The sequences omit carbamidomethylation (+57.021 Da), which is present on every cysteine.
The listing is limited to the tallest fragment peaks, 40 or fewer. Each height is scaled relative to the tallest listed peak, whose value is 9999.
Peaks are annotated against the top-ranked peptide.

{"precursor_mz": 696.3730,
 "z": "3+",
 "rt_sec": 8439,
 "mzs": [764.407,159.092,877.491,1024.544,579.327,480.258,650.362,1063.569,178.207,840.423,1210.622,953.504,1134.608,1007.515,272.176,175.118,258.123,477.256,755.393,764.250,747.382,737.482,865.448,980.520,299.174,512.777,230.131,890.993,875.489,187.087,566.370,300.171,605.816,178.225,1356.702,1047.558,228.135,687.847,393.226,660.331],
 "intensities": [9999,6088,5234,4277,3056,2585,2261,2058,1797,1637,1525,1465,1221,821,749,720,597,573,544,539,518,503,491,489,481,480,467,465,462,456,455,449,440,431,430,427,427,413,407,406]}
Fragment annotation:
175.12	y1
393.23	y3
480.26	y4
579.33	y5
650.36	y6
764.41	y7
877.49	y8
1063.57	y9
1134.61	y10
840.42	b9
953.50	b10
477.26	b10++
1024.54	b11
512.78	b11++
1210.62	b12
605.82	b12++
747.38	y7-NH3
1007.52	b11-NH3
228.14	internal IN
230.13	internal AW-CO
258.12	internal AW
272.18	internal WI-CO
299.17	internal INA
300.17	internal WI
159.09	imm(W)
Candidates:
1) GATDNKGPVLAWINAVSAFR - 99%
Modified residues: none
Error: +0.6 ppm
Intensity explained: 85%
Bond coverage: 10 of 19
Observed mass: 2086.097 Da
Stretches of unproven order: G1-V9, A18-F19

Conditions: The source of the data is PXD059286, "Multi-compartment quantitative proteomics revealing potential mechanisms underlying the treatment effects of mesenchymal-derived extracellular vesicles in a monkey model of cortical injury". Taxonomy: Macaca mulatta. Conditions of this sample: material: depleted plasma; health: cortical injury of primary motor cortex; time: 14 days after injury (before second infusion). Protease for the digest: trypsin. Which instrument and fragmentation? Orbitrap Fusion Lumos and HCD.